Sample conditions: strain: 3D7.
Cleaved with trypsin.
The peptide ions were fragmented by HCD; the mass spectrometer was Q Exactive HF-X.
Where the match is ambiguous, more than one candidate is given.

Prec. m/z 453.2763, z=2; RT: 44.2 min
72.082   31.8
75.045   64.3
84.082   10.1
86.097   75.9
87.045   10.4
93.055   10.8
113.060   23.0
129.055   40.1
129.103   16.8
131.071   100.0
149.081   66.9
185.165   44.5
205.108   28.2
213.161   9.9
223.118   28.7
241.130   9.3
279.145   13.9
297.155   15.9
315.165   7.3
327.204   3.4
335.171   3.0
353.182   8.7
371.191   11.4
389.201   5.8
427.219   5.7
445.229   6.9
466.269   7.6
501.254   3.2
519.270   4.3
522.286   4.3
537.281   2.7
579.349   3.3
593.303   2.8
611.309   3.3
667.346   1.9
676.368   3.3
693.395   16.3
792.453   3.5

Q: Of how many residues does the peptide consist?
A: Residue count: 8.

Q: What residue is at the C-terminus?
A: That is lysine (K).

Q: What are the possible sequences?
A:
* LVNIGYVK	high, 99%

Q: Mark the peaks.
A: 466.269 is y4, 579.349 is y5, 693.395 is y6, 213.161 is b2, 327.204 is b3, 129.103 is y1-H2O, 676.368 is y6-NH3, 185.165 is a2, 72.082 is imm(V), 84.082 is imm(K-NH3), 86.097 is imm(L/I)

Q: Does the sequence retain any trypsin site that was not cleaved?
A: None.

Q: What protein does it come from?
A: Pre-mRNA-splicing factor 38B, putative (PF3D7_1407300, Q8IM21), residues 402 to 409.

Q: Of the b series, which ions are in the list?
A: b2 and b3.